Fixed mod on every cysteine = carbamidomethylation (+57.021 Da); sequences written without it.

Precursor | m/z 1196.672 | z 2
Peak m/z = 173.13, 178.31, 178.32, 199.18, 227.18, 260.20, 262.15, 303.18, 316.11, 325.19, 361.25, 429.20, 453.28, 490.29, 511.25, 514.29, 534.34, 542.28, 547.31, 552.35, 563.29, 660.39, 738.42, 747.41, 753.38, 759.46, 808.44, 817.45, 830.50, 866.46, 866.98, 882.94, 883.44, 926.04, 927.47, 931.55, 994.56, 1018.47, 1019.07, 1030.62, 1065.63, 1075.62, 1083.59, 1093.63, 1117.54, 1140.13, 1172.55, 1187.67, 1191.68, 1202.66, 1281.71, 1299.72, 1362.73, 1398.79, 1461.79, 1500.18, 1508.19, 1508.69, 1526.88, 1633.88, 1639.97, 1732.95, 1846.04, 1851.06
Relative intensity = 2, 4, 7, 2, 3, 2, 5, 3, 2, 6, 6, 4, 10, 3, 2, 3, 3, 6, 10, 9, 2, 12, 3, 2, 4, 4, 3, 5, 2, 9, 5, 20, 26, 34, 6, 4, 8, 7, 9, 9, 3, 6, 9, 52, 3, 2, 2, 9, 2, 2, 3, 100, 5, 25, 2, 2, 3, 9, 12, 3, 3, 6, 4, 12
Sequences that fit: {"IIEGEPNLKVPGN[+0.9840]VTAVLGETLK": "98%"}
Theoretical neutral mass: 2391.3261 Da
Share of listed intensity explained: 79%
Bond coverage: 18 of 22
Protein: Polymeric immunoglobulin receptor (PIGR, P01833)
Observed mass: 2391.329 Da
Order taken from the database: G4-E5, P6-N7, G12-N13, L22-K23
Marked peaks: a2 199.18, b2 227.18, y2 260.20, internal-EGE 316.11, internal-PNL 325.19, y3 361.25, internal-IEGE 429.20, internal-PNLK 453.28, y4 490.29, a5 514.29, b5 542.28, y5 547.31, internal-PNLKV 552.35, y6 660.39, b7 753.38, y7 759.46, b16-H2O 2+ 808.44, b16 2+ 817.45, y8 830.50, b8 866.46, b17 2+ 866.98, y18 2+ 926.04, y9 931.55, b9 994.56, y20 2+ 1019.07, y10 1030.62, a10 1065.63, b10-H2O 1075.62, y21 2+ 1083.59, b10 1093.63, y22 2+ 1140.13, precursor-H2O 2+ 1187.67, y12 1202.66, y13-H2O 1281.71, y13 1299.72, b13 1362.73, y14 1398.79, b14 1461.79, y15 1526.88, b16 1633.88, y16 1639.97, b17 1732.95, b18 1846.04, y18 1851.06

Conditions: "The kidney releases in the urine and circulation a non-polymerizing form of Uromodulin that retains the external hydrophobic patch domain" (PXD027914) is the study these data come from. Organism(s): Homo sapiens. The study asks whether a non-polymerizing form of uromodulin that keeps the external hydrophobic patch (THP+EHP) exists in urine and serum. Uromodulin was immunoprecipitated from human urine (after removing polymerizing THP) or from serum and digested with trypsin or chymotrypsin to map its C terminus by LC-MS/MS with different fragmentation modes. Conditions of this sample: method: Orbitrap Fusion Lumos, trypsin digest, EThcD. Digestion protease: trypsin. Fragmentation: HCD.